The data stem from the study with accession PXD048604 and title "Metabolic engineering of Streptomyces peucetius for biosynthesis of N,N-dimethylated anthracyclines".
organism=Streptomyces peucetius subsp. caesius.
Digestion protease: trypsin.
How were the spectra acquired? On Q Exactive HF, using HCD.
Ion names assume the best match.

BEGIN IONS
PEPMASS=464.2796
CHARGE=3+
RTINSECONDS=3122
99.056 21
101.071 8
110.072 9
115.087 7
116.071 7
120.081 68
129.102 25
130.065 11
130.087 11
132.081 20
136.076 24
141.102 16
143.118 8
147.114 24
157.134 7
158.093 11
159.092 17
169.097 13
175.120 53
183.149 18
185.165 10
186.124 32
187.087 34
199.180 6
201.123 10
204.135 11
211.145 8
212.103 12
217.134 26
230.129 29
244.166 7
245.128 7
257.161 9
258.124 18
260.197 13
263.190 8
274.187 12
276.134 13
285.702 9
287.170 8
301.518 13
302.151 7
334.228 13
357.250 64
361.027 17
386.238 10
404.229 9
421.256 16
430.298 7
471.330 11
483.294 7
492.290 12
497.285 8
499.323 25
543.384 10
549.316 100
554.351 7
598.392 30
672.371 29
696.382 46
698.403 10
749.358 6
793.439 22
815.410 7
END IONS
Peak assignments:
- y1+ +R, 175.120
- y2+ +V, 274.187
- y3+ +F, 421.256
- y4+ +A, 492.290
- y5+ +G, 549.316
- y6+ +F, 696.382
- y7+ +P, 793.439
- b2+ +VT, 201.123
- b3+ +K[Carbamidomethyl], 386.238
- b4+ +L, 499.323
- b5+ +V, 598.392
- y1-NH3+, 158.093
- y2-NH3+, 257.161
- y3-NH3+, 404.229
- a4+, 471.330
- internal-FGA, 276.134
- internal-PFG, 302.151
- F immonium, 120.081
Top candidate: VTK[Carbamidomethyl]LVPFGAFVR (confidence 60%); or [Carbamidomethyl]-VTKLVPFGAFVR (confidence 30%)
Protein match: 30S ribosomal protein S1 (rpsA, A0ABY6I3I2) | Residues: 304-315 | Neutral mass: 1389.817 Da